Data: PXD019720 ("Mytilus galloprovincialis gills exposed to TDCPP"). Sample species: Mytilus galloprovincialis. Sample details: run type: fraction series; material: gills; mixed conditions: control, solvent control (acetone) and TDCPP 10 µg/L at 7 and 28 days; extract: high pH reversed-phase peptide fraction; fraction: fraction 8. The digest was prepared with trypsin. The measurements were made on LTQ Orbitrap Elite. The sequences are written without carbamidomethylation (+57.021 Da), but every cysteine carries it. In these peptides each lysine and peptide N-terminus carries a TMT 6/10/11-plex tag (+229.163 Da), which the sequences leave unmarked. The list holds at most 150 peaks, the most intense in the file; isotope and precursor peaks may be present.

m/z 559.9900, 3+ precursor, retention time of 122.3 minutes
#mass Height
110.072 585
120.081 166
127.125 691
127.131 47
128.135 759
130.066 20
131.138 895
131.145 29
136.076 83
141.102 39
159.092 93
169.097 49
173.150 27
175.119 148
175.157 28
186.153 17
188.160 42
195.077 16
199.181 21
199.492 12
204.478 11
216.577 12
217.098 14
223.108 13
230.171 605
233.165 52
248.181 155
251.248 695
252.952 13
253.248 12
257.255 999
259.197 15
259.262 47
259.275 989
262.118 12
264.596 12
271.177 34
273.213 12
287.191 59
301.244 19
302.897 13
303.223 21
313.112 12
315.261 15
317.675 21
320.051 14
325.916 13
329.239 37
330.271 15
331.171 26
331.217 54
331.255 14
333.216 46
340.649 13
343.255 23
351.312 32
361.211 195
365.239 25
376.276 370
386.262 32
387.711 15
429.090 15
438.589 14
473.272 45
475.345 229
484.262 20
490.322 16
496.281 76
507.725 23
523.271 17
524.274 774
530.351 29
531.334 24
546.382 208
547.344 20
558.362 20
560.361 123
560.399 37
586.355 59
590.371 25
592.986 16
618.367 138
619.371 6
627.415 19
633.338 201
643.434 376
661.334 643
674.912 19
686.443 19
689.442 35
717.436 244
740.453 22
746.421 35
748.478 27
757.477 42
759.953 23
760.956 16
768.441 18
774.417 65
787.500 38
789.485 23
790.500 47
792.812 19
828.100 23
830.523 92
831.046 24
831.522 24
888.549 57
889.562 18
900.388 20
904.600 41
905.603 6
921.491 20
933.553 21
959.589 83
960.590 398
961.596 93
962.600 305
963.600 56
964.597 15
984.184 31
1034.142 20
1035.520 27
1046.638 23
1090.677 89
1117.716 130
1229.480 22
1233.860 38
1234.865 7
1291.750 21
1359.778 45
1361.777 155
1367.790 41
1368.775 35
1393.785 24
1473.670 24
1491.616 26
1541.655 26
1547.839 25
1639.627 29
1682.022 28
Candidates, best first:
* MYHLFNPAVK (99%)
PTMs: only the fixed ones
Intensity explained: 50%
Backbone bonds with an ion: 9 of 9
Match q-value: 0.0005
Protein match: Heparan sulfate proteoglycan 2 (Perlecan) (MGAL_10B082162, A0A8B6H9R0)
Neutral mass: 1676.948 Da
Order taken from the database: none
Peak annotations: 110.072: imm. H, 120.081: imm. F, 127.125: reporter, 127.131: reporter, 128.135: reporter, 131.138: reporter, 131.145: reporter, 136.076: imm. Y, 230.171: cleaved tag, 331.171: b3 2+, 333.216: a1, 361.211: b1, 376.276: y1, 387.711: b4 2+, 475.345: y2, 496.281: a2, 524.274: b2, 546.382: y3, 633.338: a3, 643.434: y4, 661.334: b3, 740.453: y5-NH3, 746.421: a4, 757.477: y5, 774.417: b4, 921.491: b5, 1035.520: b6